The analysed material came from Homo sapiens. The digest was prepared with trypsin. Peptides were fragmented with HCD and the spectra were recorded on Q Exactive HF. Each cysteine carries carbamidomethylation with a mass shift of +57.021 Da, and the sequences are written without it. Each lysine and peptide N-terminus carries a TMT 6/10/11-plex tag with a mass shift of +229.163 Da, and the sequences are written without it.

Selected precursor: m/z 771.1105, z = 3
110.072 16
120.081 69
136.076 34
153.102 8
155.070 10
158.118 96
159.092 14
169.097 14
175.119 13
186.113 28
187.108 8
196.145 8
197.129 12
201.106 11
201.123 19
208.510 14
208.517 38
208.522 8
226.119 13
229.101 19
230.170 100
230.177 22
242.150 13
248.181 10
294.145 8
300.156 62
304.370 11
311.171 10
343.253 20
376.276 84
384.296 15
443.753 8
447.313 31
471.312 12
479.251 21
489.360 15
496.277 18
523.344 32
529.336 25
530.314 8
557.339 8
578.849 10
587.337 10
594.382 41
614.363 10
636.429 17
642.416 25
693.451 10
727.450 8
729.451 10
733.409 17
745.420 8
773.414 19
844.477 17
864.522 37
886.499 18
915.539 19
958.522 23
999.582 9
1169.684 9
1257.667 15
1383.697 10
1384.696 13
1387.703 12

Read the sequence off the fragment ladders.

The precursor sits at m/z 771.1105 with charge 3+, so the neutral mass is 2310.310 Da.

With water plus a proton (19.018) as the starting point, the y ladder from the C-terminus reads:
y1 376.276: +357.258 = K(+229.16)
y2 447.313: +71.037 = A
y3 594.382: +147.069 = F
y4 693.451: +99.069 = V
y 1169.684: +476.233 = a gap that this step does not resolve
Whole peptide (MH+) minus the last y ion: 1141.63 = a gap that this step does not resolve

Start at 1.007 (a proton) and follow the b series from the N-terminus:
b1 343.253: +342.246 = L/I with the terminal +229.16
b2 529.336: +186.083 = W
b3 642.416: +113.080 = L/I
b4 729.451: +87.035 = S
b5 844.477: +115.026 = possibly D
b 958.522: +114.045 = possibly N, or G + G
b 1257.667: +299.145 = possibly L/I + W

b 958.522 plus y 1169.684 differs from the neutral mass plus two protons by 184.12 = possibly A + L/I
b 1257.667 plus y 1169.684 differs from the neutral mass plus two protons by 115.03 = D
b 1257.667 plus y 693.451 differs from the neutral mass plus two protons by 361.21 = a gap that this step does not resolve

Partial sequence: LWLS{115.026}{114.045}{184.12}D{361.21}VFAK. Read L as L or I.

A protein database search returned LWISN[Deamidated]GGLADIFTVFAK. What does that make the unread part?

The gap of 115.026 is N[Deamidated], calculated 115.027.
The gap of 114.045 is GG, calculated 114.043.
The gap of 184.12 is LA, calculated 184.121.
The gap of 361.21 is IFT, calculated 361.200.
Total: 2310.303 Da calculated, 2310.310 Da from the precursor.

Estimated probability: 0.99
Fragment annotation: 120.081 is imm(F); 159.092 is imm(W); 230.170 is cleaved tag; 242.150 is internal GLA; 300.156 is internal LAD; 343.253 is b(1); 376.276 is y(1); 447.313 is y(2); 529.336 is b(2); 594.382 is y(3); 642.416 is b(3); 693.451 is y(4); 729.451 is b(4); 844.477 is b(5); 958.522 is b(7); 1169.684 is y(8); 1257.667 is b(10)